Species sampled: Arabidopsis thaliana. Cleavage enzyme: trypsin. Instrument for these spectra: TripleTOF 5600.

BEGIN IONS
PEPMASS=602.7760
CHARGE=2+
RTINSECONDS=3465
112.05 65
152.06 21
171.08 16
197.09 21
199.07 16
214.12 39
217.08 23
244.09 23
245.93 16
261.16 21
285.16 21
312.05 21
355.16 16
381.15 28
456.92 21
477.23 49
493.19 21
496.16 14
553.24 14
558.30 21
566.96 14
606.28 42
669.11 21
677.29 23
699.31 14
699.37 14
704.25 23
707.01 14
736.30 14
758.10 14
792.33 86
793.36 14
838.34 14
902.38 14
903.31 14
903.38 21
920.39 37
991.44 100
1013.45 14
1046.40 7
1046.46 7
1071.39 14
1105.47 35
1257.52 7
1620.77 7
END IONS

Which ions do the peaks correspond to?
477.23: y4, 606.28: y5 +E, 792.33: y7 +DA, 920.39: y8 +Q, 991.44: y9 +A, 1105.47: y10 +N, 553.24: y10^2, 214.12: b2 +VN, 285.16: b3 +A, 902.38: y8-H2O, 903.38: y8-NH3, 244.09: int(QD)

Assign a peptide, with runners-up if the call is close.
  VNAQDAESENK, 99%

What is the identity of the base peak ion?
m/z 991.44 is y9: the last 9 residues (AQDAESENK), charge 1+.